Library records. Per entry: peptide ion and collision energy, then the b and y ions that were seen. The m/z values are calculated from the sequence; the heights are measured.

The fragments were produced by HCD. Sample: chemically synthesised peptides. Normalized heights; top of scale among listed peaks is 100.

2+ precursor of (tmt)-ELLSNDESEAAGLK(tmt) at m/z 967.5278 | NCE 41
359.213 100 b1, 376.276 36 y1, 472.297 55 b2, 489.360 9 y2, 546.381 20 y3,
585.381 24 b3, 617.418 11 y4, 672.413 8 b4, 688.456 8 y5, 786.456 4 b5,
817.498 2 y6, 901.483 12 b6, 904.530 3 y7, 1030.525 5 b7, 1033.573 2 y8,
1117.557 3 b8, 1148.600 1 y9, 1246.600 4 b9, 1317.637 2 b10, 1349.675 1 y11

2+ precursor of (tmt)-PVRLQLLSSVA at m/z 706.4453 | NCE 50
189.123 18 y2, 327.223 13 b1, 412.271 82 b5^2+, 426.291 100 b2, 468.813 36 b6^2+,
525.355 18 b7^2+, 582.393 18 b3, 695.477 69 b4, 823.535 22 b5, 936.619 31 b6

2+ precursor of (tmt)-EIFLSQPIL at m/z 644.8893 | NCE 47
132.102 2 y1, 245.186 6 y2, 342.239 3 y3, 359.213 64 b1, 472.297 78 b2,
619.365 100 b3, 732.449 30 b4, 819.481 11 b5, 947.540 2 b6

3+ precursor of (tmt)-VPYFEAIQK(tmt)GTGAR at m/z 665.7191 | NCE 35
175.119 13 y1, 303.178 2 y3, 329.239 100 b1, 404.225 2 y4, 409.756 3 y6^2+,
461.247 8 y5, 473.785 4 y7^2+, 530.327 4 y8^2+, 565.846 22 y9^2+, 589.355 9 b3,
703.901 9 y11^2+, 736.423 5 b4, 767.955 3 b9^2+, 785.433 6 y12^2+, 796.466 1 b10^2+,
818.505 4 y6, 833.959 97 y13^2+, 846.990 1 b11^2+, 865.466 8 b5, 875.501 2 b12^2+,
911.019 3 b13^2+, 936.503 7 b6, 946.563 5 y7, 1049.587 2 b7, 1059.647 3 y8,
1130.684 3 y9, 1259.727 2 y10, 1406.795 2 y11

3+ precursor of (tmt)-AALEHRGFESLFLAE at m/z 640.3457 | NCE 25
148.060 15 y1, 219.098 28 y2, 332.182 4 y3, 479.250 1 y4, 592.334 1 y5,
620.835 2 b9^2+, 664.351 4 b10^2+, 720.893 42 b11^2+, 794.428 100 b12^2+, 850.970 57 b13^2+,
886.488 16 b14^2+

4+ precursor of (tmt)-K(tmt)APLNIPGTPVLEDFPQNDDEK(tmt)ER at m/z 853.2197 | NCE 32
175.119 7 y1, 329.736 7 b2^2+, 331.213 2 y3^2+, 395.735 10 y4^2+, 434.805 10 b4^2+,
453.248 10 y5^2+, 491.826 100 b5^2+, 548.368 88 b6^2+, 587.428 5 b1, 625.405 7 b8^2+,
658.465 5 b2, 675.929 24 b9^2+, 680.339 17 y9^2+, 687.343 7 y15^3+, 753.873 34 y10^2+,
772.383 7 y18^3+, 773.990 7 b11^2+, 790.462 5 y4, 811.386 7 y11^2+, 875.908 7 y12^2+,
905.489 5 y5, 932.450 12 y13^2+, 952.567 7 b14^2+, 981.984 2 y14^2+, 982.645 12 b5,
1030.510 22 y15^2+, 1095.729 17 b6, 1109.545 5 y17^2+, 1158.071 29 y18^2+, 1350.851 2 b9,
1359.670 7 y9, 1506.739 2 y10

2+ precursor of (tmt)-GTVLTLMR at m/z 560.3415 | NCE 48
175.119 85 y1, 287.192 15 b1, 306.159 11 y2, 388.239 52 b2, 419.243 8 y3,
487.308 100 b3, 520.291 9 y4, 600.392 67 b4, 633.375 6 y5, 701.440 34 b5,
732.444 3 y6, 814.524 3 b6, 833.491 3 y7

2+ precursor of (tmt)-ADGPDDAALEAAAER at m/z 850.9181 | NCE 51
175.119 100 y1, 301.207 44 b1, 304.162 8 y2, 375.199 7 y3, 416.234 96 b2,
446.236 7 y4, 473.256 38 b3, 517.273 20 y5, 570.308 2 b4, 646.315 3 y6,
685.335 25 b5, 759.400 3 y7, 800.362 65 b6, 830.437 2 y8, 871.399 21 b7,
901.474 10 y9, 942.437 16 b8, 1016.501 2 y10, 1055.521 1 b9

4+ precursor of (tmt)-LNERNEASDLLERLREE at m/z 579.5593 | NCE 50
148.060 5 y1, 343.254 28 b1, 351.698 11 y5^2+, 371.724 12 b4^2+, 428.746 10 b5^2+,
433.204 9 y3, 457.297 31 b2, 493.267 22 b6^2+, 528.785 11 b7^2+, 529.304 30 y8^2+,
546.288 15 y4, 572.301 14 b8^2+, 586.340 18 b3, 629.815 100 b9^2+, 665.852 6 y11^2+,
686.357 12 b10^2+, 702.389 4 y5, 787.394 3 y13^2+

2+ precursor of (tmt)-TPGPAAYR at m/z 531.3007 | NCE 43
175.119 91 y1, 331.218 72 b1, 338.182 7 y2, 409.219 8 y3, 480.257 5 y4,
485.292 49 b3, 577.309 13 y5, 634.331 20 y6, 653.382 35 b5, 724.419 30 b6,
731.383 100 y7

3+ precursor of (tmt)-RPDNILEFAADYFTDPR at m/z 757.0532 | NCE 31
175.119 4 y1, 272.172 100 y2, 299.679 7 b3^2+, 356.701 2 b4^2+, 386.271 2 b1,
413.243 2 b5^2+, 469.785 5 b6^2+, 534.306 13 b7^2+, 598.351 4 b3, 607.840 8 b8^2+,
635.315 2 y5, 643.359 10 b9^2+, 678.877 5 b10^2+, 736.391 23 b11^2+, 798.378 4 y6,
817.922 6 b12^2+, 825.478 1 b5, 891.457 3 b13^2+, 913.405 3 y7, 938.562 2 b6,
941.980 1 b14^2+, 984.442 4 y8, 999.494 45 b15^2+, 1055.479 3 y9, 1067.605 4 b7,
1202.548 2 y10, 1214.673 1 b8, 1285.710 1 b9, 1331.590 1 y11, 1471.774 2 b11

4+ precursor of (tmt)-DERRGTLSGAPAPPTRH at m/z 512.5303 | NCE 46
156.077 47 y1, 255.643 13 y4^2+, 304.169 33 y5^2+, 312.178 3 y2, 345.197 48 b1,
382.214 6 b8^3+, 393.725 3 b4^2+, 401.221 19 b9^3+, 402.219 2 y12^3+, 413.226 11 y3,
424.900 7 b10^3+, 457.251 3 b11^3+, 474.240 13 b2, 510.278 100 y4, 513.281 6 b13^3+,
529.301 3 b7^2+, 572.817 9 b8^2+, 579.314 10 b15^3+, 601.328 79 b9^2+, 607.331 75 y5,
636.847 41 b10^2+, 678.368 11 y6, 685.373 16 b11^2+, 720.891 4 b12^2+, 775.421 6 y7